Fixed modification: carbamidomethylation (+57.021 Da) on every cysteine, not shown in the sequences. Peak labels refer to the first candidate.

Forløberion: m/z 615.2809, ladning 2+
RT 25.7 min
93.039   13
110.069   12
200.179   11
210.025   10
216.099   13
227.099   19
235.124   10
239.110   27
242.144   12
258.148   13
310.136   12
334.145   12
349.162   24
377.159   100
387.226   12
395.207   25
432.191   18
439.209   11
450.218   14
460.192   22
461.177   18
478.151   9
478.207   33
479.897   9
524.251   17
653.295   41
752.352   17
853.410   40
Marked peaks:
* 110.069 = immonium H
* 349.162 = a3
* 377.159 = b3
* 395.207 = y3
* 460.192 = b4-18
* 461.177 = b4-17
* 478.207 = b4
* 524.251 = y4
* 653.295 = y5
* 752.352 = y6
* 853.410 = y7
Top hit: (pyro)-QQHTVEEYGR
Estimated confidence: high
Next best: -
Modified residues: cyclisation to pyroglutamate on the N-terminus
Formula: C52H76N16O19
Theoretical neutral mass: 1228.5473 Da
Backbone bonds with an ion: 5 of 9
Source protein: Spectrin beta chain (SPTB, A0ABI8ABE0)
Position in protein: 1629-1638
Organism: Felis catus
Observed mass: 1228.547 Da

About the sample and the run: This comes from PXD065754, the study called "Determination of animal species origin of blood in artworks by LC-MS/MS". Sample details: extract: tryptic peptide digest. The proteins had been digested by trypsin. Analysis was carried out on timsTOF HT.